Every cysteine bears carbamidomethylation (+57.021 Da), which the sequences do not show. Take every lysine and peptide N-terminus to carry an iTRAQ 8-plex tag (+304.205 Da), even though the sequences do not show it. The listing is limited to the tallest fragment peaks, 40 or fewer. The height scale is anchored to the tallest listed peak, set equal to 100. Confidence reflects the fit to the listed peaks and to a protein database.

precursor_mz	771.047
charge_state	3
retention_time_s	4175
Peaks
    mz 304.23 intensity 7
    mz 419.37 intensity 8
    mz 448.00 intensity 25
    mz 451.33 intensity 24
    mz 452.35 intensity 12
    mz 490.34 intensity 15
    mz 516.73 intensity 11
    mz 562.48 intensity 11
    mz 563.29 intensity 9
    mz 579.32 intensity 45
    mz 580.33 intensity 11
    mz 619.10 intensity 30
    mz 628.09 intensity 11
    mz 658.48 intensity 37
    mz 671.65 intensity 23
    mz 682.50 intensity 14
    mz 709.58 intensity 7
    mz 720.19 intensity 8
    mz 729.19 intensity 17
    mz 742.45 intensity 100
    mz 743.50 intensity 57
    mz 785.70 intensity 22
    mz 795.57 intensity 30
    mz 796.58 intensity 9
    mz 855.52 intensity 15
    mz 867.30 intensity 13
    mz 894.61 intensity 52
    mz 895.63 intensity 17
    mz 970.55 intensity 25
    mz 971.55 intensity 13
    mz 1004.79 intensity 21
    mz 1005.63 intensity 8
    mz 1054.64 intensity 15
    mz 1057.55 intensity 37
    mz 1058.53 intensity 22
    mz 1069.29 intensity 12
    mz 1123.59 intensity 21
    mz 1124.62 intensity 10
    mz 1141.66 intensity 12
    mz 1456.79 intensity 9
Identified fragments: y2+ +ER 304.23 | y3+ +M(+15.99) 451.33 | y4+ +Q 579.32 | y5+ +Y 742.45 | y6+ +I 855.52 | y7+ +D 970.55 | y8+ +S 1057.55 | y11++ +CSL 709.58 | b3+ +FTE 682.50 | b4+ +L 795.57 | b5+ +V 894.61 | b5++ 448.00 | b6+ +C 1054.64 | b7+ +S 1141.66 | b8++ +L 628.09 | b9++ +S 671.65 | b10+ +D 1456.79 | b10++ 729.19 | b11++ +I 785.70 | b12++ +Y 867.30 | b14++ +QM(+15.99) 1004.79 | b15++ +E 1069.29 | y6-H2O++ 419.37 | b7-H2O+ 1123.59 | b8-H2O++ 619.10 | b10-H2O++ 720.19 | y4+ iso1 580.33 | y5+ iso1 743.50 | b4+ iso1 796.58 | b5+ iso1 895.63 | y7+ iso1 971.55 | y8+ iso1 1058.53 | b7-H2O+ iso1 1124.62
Ranked matches:
1) FTELVCSLSDIYQM(+15.99)ER | 99%
Molecular formula: C93[13C]7H159N24[15N]O33S2
Calculated monoisotopic mass: 2310.1179 Da
Share of listed intensity explained: 88%
Bond coverage: 13 of 15
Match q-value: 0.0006
Source protein: Protein-tyrosine kinase 2-beta (Ptk2b, P70600)
Protein positions: 672-687
Measured neutral mass: 2310.119 Da
Order taken from the database: F1-E3

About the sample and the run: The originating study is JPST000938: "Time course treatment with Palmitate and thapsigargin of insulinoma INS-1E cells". The sample was prepared from Rattus rattus. Sample details: material: INS-1E insulinoma cells; strain: INS-1E. The proteins underwent trypsin digestion. The measurements used LTQ Orbitrap Velos as the mass spectrometer and CID for fragmentation. MS2 resolution: low (0.5 m/z tolerance).